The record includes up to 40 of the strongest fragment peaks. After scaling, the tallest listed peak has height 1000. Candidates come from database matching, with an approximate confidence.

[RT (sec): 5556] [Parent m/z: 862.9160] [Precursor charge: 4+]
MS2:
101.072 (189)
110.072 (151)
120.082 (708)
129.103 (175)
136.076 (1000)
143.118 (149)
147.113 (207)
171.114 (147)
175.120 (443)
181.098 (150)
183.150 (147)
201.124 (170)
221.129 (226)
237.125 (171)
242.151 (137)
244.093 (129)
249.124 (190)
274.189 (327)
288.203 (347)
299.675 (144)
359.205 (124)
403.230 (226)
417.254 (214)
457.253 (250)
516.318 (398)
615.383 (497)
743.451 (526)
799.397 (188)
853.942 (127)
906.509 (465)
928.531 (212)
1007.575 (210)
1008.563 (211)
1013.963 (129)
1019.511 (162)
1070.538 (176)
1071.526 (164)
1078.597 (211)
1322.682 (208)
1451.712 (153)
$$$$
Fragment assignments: 175.120 y(1), 288.203 y(2), 417.254 y(3), 516.318 y(4), 615.383 y(5), 743.451 y(6), 906.509 y(7), 1078.597 y(9), 799.397 y(20)+++, 249.124 b(2), 221.129 a(2), 242.151 internal IQ, 244.093 internal DQ, 101.072 Q immonium, 110.072 H immonium, 120.082 F immonium, 136.076 Y immonium
First choice: FTYDQDGEPIQTFHFQAPTM[Oxidation]ATYQVVELR (90%)
Theoretical neutral mass: 3447.6082 Da
Mass error: +7.7 ppm
Share of listed intensity explained: 59%
Cleavages seen: 10 of 28
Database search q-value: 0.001
Protein's organism: Homo sapiens
Neutral mass: 3447.635 Da

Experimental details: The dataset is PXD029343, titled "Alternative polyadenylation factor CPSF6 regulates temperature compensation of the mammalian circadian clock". This sample is of Homo sapiens origin. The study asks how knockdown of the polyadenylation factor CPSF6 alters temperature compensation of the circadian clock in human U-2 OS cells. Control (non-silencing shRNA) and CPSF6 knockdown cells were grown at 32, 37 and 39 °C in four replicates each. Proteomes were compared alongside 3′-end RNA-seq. Experimental condition: strain: U-2 OS; material: cells. Enzyme used for proteolysis: trypsin. Measured on Q Exactive HF (HCD).